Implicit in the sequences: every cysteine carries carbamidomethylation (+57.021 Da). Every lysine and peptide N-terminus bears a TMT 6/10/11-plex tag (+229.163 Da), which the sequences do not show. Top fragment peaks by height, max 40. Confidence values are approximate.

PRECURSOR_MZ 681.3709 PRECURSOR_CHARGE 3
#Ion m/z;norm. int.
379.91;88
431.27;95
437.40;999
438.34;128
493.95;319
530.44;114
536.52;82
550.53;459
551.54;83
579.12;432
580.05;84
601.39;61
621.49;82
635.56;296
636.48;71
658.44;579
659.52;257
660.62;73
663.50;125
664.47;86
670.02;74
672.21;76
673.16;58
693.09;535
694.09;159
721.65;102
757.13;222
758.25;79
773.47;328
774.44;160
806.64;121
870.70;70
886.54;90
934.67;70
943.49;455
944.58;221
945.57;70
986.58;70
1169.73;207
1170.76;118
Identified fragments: 431.27 is y4; 530.44 is y5; 658.44 is y7; 773.47 is y8; 886.54 is y9; 943.49 is y10; 1169.73 is y12; 379.91 is b4++; 437.40 is b5++; 986.58 is b6; 493.95 is b6++; 550.53 is b7++; 579.12 is b8++; 635.56 is b9++; 693.09 is b10++; 721.65 is b11++; 757.13 is b12++; 806.64 is b13++; 870.70 is b14++; 934.67 is b16++; 659.52 is y7 iso1; 774.44 is y8 iso1; 944.58 is y10 iso1; 1170.76 is y12 iso1
Putative peptide: RGWEDLLGLDGAVQGAR - high
Modified residues: only the fixed ones
Formula: C86[13C]4H145N26[15N]O27
Calculated monoisotopic mass: 2041.0908 Da
Intensity explained: 82%
Organism: Synechococcus elongatus
Measured neutral mass: 2041.091 Da
Residues the ladder does not order: R1-E4, G15-A16

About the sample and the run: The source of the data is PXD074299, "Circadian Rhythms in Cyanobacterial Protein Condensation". The material is from Synechococcus elongatus PCC 7942 = FACHB-805. Conditions of this sample: strain: PCC 7942; time: dawn; extract: insoluble pellet fraction. The protease used was trypsin. Fragment spectra were generated by CID and measured on Orbitrap Fusion Lumos. Fragment m/z values are accurate only to about 0.5.